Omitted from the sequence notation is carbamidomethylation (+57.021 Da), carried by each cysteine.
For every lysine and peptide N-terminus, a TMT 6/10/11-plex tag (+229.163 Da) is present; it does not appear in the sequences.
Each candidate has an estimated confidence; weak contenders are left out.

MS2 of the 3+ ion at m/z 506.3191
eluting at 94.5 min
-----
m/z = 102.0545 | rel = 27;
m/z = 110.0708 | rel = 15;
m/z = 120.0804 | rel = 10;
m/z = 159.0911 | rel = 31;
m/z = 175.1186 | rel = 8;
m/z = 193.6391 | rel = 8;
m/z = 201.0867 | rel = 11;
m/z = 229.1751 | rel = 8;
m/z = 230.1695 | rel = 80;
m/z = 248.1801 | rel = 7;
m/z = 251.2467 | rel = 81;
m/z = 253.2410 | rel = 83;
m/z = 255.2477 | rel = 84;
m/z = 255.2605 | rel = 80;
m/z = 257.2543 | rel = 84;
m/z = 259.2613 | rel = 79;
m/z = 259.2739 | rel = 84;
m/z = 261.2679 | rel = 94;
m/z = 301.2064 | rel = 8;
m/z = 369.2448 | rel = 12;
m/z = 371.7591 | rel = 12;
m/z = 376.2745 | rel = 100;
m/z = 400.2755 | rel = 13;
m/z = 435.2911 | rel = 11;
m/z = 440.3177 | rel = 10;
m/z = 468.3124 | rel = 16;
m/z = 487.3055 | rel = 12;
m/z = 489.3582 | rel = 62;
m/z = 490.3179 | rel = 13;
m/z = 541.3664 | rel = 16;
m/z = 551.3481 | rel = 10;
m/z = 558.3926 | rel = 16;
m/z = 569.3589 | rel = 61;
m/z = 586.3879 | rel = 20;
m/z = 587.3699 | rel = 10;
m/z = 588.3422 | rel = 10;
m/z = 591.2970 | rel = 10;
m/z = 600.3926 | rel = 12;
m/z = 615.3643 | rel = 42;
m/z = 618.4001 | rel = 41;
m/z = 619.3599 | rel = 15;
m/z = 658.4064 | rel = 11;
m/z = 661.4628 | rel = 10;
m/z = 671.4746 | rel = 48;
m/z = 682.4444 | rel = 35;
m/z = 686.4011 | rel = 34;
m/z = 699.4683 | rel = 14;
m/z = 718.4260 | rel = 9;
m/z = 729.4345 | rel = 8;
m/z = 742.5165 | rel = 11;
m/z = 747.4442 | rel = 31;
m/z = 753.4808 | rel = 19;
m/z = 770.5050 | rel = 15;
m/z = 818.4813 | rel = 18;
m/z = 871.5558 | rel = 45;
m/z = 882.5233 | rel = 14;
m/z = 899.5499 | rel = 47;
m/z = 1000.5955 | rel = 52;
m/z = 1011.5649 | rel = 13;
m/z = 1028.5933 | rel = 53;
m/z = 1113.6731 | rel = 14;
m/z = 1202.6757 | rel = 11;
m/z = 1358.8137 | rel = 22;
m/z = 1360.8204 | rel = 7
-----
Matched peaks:
- y1 +K, 376.27
- y2 +L, 489.36
- y3 +E, 618.40
- y4 +E, 747.44
- y5 +A, 818.48
- b1++ +R, 193.64
- b3 +VT, 586.39
- b4 +L, 699.47
- b5 +A, 770.51
- b6 +E, 899.55
- b7 +E, 1028.59
- y3-H2O, 600.39
- y4-H2O, 729.43
- y8-H2O, 1113.67
- b2-NH3, 468.31
- b3-NH3, 569.36
- b4-NH3, 682.44
- b5-NH3, 753.48
- b6-NH3, 882.52
- b7-NH3, 1011.56
- a3, 558.39
- a4, 671.47
- a5, 742.52
- a6, 871.56
- a7, 1000.60
- immonium E, 102.05
- tag ion, 230.17
Candidates:
1. RVTLAEELK: 99%
Modifications: only the fixed ones
Chemical formula: C62[13C]8H123N15[15N]2O19
Calculated mass: 1515.9390 Da
Precursor mass error: -2.3 ppm
Explained intensity: 45%
Bond coverage: 7 of 8
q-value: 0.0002
Protein match: Optic atrophy protein 1 (MGAL_10B091414, A0A8B6EEU1)
Organism: Mytilus galloprovincialis
Neutral mass: 1515.935 Da

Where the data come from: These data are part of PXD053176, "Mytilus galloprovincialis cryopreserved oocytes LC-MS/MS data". Organism of origin: Mytilus galloprovincialis. The sample: material: oocytes; multiplexed conditions: seawater control, DMSO 1.5 M, ethylene glycol 1.5 M, each cryoprotectant with flash freezing or monitored slow freezing; fraction: 5. The peptides come from proteins digested with trypsin. Spectrometer: LTQ Orbitrap Elite.